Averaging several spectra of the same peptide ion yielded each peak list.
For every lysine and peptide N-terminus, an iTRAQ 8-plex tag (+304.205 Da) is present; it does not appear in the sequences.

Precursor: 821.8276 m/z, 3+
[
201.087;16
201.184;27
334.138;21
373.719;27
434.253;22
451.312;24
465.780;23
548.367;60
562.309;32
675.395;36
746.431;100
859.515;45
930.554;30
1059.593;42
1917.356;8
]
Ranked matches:
  EQLAIAEFADALLIIPK (firm)
PTMs: only the fixed ones
Chemical formula: C101[13C]14H191N25[15N]2O31
From protein: T-complex protein 1 subunit alpha (CCT1, P28769)
Residues: 437-453
Protein's organism: Arabidopsis thaliana
Annotated peaks:
b4+	746.431
y2+	548.367
b5+	859.515
b7+	1059.593
b3+	675.395
b2+	562.309
b6+	930.554
y1+	451.312
b1+	434.253
internal-FAD	334.138
internal-AE	201.087

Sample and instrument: The specimen is from Arabidopsis thaliana. Frag. method: HCD.